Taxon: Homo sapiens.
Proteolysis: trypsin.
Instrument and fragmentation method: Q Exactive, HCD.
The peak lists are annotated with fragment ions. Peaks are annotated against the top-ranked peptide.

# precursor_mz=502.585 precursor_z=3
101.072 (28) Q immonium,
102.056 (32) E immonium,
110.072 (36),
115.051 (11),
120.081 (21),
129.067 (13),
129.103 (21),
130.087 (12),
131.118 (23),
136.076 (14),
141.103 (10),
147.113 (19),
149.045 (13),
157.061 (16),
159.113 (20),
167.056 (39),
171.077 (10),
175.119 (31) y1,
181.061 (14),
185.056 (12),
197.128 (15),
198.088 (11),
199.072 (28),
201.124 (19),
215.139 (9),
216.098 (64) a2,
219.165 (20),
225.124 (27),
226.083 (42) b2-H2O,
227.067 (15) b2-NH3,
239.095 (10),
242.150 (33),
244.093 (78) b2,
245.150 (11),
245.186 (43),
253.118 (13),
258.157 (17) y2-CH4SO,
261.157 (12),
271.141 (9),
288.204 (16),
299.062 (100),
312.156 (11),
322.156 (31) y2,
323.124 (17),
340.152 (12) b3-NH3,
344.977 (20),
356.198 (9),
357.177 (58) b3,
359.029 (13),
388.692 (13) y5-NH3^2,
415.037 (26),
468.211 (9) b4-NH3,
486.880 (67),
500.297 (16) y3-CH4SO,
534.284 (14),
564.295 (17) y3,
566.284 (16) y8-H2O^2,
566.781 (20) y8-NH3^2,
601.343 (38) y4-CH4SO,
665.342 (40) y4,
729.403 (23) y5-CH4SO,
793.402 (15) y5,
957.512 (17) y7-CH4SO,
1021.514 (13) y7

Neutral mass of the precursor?
1504.733 Da, i.e. (m/z − 1.00728) × 3.

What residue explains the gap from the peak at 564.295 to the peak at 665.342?
For a gap of 101.047, the match is threonine (T), with residue mass 101.048.

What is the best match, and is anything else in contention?
1. NEIQDLQTK(+114.04)M(+15.99)R 99%

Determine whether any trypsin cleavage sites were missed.
None.

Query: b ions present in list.
b2 and b3.

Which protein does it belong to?
Guanylate-binding protein 1 (GBP1, P32455), residues 574 to 584.